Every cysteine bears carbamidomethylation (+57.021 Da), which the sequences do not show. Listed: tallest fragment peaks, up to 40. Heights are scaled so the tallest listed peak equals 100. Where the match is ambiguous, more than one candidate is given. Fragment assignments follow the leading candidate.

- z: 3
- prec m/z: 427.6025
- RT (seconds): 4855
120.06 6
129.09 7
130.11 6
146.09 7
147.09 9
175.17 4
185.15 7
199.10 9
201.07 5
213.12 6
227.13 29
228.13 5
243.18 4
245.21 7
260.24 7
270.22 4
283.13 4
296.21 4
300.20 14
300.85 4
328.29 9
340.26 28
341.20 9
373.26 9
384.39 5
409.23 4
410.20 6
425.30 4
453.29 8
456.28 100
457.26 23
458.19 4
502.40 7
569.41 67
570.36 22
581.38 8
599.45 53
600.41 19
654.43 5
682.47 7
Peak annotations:
y1: 147.09
y2: 260.24
y3: 373.26
y4: 502.40
y5: 599.45
y5^2+: 300.20
b2: 270.22
b4: 456.28
b5: 569.41
b6: 682.47
y2-17: 243.18
y5-18: 581.38
b4 isotope: 457.26
b5 isotope: 570.36
y5 isotope: 600.41
Likeliest peptide: RLADILPEILK - 0.99
Modified residues: none
Molecular formula: C59H105N15O16
Precursor error: -0.5 ppm
Protein match: GYF domain-containing protein (TGME49_311880, A0A125YI95)
Location: 140-150
Stretches of unproven order: R1-L2, A3-D4

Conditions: The biological material was derived from Toxoplasma gondii. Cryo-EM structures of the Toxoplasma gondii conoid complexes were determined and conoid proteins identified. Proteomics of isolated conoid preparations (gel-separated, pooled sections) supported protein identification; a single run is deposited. Digestion enzyme: trypsin. MS/MS acquired on Orbitrap Eclipse. Fragment masses are of low resolution, good to about 0.5 m/z.